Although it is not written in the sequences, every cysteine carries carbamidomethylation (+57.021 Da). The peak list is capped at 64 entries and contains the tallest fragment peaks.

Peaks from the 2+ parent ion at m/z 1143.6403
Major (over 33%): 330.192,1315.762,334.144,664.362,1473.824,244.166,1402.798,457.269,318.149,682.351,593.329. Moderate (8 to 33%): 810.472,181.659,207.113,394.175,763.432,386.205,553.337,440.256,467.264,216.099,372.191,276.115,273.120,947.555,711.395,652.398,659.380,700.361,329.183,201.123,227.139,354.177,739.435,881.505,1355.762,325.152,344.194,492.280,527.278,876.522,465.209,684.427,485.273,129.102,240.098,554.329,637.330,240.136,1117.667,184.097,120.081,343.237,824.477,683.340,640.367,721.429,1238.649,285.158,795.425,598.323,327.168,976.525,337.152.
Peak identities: 244.166 y2; 492.280 y4; 593.329 y5; 664.362 y6; 763.432 y7; 876.522 y8; 947.555 y9; 1117.667 y11; 1315.762 y13; 1402.798 y14; 1473.824 y15; 201.123 b2; 329.183 b3; 386.205 b4; 485.273 b5; 700.361 b8; 129.102 y1-H2O; 227.139 y2-NH3; 467.264 b5-H2O; 682.351 b8-H2O; 683.340 b8-NH3; 795.425 b9-H2O; 216.099 int SQ; 273.120 int SQG; 285.158 int QGV; 372.191 int SQGV; 553.337 int PTGLAL; 120.081 immonium F
Hits:
1) LSQGVGSAIASPTGLALVATTFPK, probability 99%
Calculated monoisotopic mass: 2285.2631 Da
Precursor error: +1.3 ppm
Share of listed intensity explained: 49%
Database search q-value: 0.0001
Organism: Mycobacterium tuberculosis
Measured neutral mass: 2285.266 Da
Order taken from the database: L1-S2, G6-A8, P12-T13, G14-L15, T21-F22, P23-K24

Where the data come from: The sample under study is from Mycobacterium tuberculosis H37Rv. Digestion: trypsin. The instrument was Orbitrap Eclipse.